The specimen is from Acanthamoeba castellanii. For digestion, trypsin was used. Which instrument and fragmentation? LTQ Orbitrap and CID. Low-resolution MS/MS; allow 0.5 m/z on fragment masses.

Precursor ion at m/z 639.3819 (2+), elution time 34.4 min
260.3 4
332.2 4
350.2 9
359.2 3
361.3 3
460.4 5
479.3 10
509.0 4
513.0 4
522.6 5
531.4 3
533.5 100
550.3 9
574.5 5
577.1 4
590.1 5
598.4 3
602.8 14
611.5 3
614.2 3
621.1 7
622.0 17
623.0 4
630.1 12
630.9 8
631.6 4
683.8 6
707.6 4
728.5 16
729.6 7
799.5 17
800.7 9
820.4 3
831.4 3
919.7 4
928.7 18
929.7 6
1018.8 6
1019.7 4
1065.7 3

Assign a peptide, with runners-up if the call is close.
VLHEAGVNVVLK
Probability correct: 99%

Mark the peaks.
533.5 y(10)²⁺; 928.7 y(9); 799.5 y(8); 728.5 y(7); 479.3 b(4); 550.3 b(5); 350.2 b(3); 800.7 y(8) M+1; 729.6 y(7) M+1; 929.7 y(9) M+1; 260.3 y(2); 332.2 b(3)-H2O; 820.4 b(8); 1065.7 y(10); 359.2 y(3)

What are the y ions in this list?
y2, y3, y7, y8, y9 and y10.

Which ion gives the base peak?
The identity of the m/z 533.5 peak is y(10)²⁺: the last 10 residues (HEAGVNVVLK), charge 2+.

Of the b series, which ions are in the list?
b3, b4, b5 and b8.